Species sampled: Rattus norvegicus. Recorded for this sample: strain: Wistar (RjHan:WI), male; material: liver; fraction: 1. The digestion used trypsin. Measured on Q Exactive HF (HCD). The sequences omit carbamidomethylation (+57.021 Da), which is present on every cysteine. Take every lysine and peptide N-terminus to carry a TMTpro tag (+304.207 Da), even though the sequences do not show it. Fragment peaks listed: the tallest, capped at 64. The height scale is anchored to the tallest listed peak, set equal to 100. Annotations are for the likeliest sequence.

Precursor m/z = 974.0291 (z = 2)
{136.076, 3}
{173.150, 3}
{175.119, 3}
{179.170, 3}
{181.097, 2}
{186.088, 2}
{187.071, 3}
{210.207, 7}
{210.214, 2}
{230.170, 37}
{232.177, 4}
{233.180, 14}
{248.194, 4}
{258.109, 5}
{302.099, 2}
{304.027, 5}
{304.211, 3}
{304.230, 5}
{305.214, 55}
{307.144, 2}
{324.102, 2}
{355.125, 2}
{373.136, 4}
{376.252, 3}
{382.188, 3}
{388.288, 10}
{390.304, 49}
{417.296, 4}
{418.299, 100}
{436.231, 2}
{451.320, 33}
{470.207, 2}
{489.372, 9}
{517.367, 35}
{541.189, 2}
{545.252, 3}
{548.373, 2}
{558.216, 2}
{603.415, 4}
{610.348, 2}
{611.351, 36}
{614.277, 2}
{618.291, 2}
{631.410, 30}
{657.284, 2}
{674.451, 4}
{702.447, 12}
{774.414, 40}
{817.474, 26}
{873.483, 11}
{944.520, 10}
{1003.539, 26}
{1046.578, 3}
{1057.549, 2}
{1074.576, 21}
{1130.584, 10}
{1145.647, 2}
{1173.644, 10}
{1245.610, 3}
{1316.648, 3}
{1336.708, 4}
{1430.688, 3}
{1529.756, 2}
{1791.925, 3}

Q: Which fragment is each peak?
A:
* 451.320 = y1
* 611.351 = y2
* 774.414 = y3
* 873.483 = y4
* 944.520 = y5
* 1130.584 = y7
* 1245.610 = y8
* 1316.648 = y9
* 1430.688 = y10
* 1529.756 = y11
* 418.299 = b1
* 517.367 = b2
* 631.410 = b3
* 702.447 = b4
* 817.474 = b5
* 1003.539 = b7
* 1074.576 = b8
* 1173.644 = b9
* 1336.708 = b10
* 1057.549 = b8-NH3
* 390.304 = a1
* 489.372 = a2
* 603.415 = a3
* 674.451 = a4
* 1046.578 = a8
* 1145.647 = a9
* 186.088 = int. NA
* 187.071 = int. AN[+0.9840]
* 258.109 = int. GEA
* 302.099 = int. N[+0.9840]GE
* 324.102 = int. YC
* 373.136 = int. AN[+0.9840]GE
* 136.076 = immonium Y
* 305.214 = cleaved tag

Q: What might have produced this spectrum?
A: LVNAN[+0.9840]GEAVYCK 99%

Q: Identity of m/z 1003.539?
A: Ion: b7. m/z: 1003.539. Corresponds to the first 7 residues (LVNANGE), charge 1+.

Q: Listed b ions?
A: b1, b2, b3, b4, b5, b7, b8, b9 and b10.

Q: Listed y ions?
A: y1, y2, y3, y4, y5, y7, y8, y9, y10 and y11.

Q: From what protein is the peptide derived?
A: Catalase (Cat, P04762), residues 222 to 233 (shared; other genes: 1).